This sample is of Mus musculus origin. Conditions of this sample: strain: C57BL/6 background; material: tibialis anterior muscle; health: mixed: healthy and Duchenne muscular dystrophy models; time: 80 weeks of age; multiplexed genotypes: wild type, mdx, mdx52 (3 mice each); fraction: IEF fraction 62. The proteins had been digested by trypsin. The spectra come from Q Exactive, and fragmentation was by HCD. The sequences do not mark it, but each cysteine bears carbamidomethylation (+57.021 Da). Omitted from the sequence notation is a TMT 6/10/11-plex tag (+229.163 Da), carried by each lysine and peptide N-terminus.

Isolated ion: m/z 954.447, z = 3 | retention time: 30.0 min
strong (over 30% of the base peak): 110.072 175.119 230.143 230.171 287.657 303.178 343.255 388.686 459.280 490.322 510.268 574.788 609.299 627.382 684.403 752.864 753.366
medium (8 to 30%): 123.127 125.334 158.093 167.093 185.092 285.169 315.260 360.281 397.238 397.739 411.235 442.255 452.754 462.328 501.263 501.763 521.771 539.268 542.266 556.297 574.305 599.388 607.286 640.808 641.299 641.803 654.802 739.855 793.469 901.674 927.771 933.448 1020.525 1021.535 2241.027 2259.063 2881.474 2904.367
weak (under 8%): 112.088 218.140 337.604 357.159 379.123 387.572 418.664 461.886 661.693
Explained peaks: imm H = 110.072, imm R-NH3 = 112.088, y1-NH3 = 158.093, y1 = 175.119, internal-SP = 185.092, y3^2 = 230.143, whole tag = 230.171, internal-QR = 285.169, y4^2 = 287.657, a1 = 315.260, b1 = 343.255, y6^2 = 388.686, b5^2 = 411.235, y3-NH3 = 442.255, y3 = 459.280, a2 = 462.328, b2 = 490.322, b7^2 = 542.266, y4-H2O = 556.297, y4 = 574.305, a3 = 599.388, b3 = 627.382, b4 = 684.403, b14-H2O^2 = 933.448
Possible sequences: {"LFHGHM(+15.99)DECLTISPSDSDDQRR": 0.90}
Chemical formula: C115[13C]4H186N35[15N]O42S2
Calculated mass: 2860.3071 Da
Intensity explained: 56%
Bond coverage: 10 of 21
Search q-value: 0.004
Species: Mus musculus
Measured neutral mass: 2860.319 Da
Order not fixed by the main ion series: M6-D7, E8-D16, S17-D18, Q20-R21